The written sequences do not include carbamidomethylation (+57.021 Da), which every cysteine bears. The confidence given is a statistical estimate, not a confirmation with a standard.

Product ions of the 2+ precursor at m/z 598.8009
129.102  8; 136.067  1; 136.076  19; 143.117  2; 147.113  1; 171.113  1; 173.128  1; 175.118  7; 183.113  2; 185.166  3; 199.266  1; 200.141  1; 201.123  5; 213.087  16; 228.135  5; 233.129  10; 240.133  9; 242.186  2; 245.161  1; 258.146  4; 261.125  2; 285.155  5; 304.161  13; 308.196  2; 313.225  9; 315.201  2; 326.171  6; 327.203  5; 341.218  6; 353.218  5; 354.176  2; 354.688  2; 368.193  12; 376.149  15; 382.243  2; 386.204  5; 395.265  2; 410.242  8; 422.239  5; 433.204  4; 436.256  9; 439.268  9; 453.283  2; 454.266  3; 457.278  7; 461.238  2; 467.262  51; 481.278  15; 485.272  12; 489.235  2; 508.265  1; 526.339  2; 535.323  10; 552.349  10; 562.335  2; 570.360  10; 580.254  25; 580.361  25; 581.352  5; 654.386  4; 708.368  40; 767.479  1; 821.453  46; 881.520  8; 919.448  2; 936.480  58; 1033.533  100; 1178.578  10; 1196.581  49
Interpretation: YPDIKFEER
Est. probability: 0.99
Precursor error: -0.1 ppm | Intensity explained: 48% | Cleavages seen: 7 of 8 | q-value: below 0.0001 | Measured neutral mass: 1195.587 Da | Order taken from the database: K5-F6
Peak identities: y1 +R at 175.12, y2 +E at 304.16, y3 +E at 433.20, y5 +KF at 708.37, y5²⁺ at 354.69, y6 +I at 821.45, y7 +D at 936.48, y8 +P at 1033.53, b2 +YP at 261.13, b3 +D at 376.15, b4 +I at 489.24, y7-NH3 at 919.45, y8-H2O²⁺ at 508.27, a2 at 233.13, a4 at 461.24, internal PD at 213.09, internal IK at 242.19, internal PDI at 326.17, internal PDIK at 454.27, Y immonium at 136.08

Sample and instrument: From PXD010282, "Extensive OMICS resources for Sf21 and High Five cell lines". Species listed for the study: Spodoptera frugiperda and Trichoplusia ni. Recorded for this sample: strain: High Five; material: cells; extract: tryptic peptides, high pH reversed-phase prefractionated; method: MaxQuant Andromeda peak list, HCD FTMS. Digestion was done with trypsin. Fragment m/z values are singly charged equivalents where a charge could be assigned, and as recorded otherwise.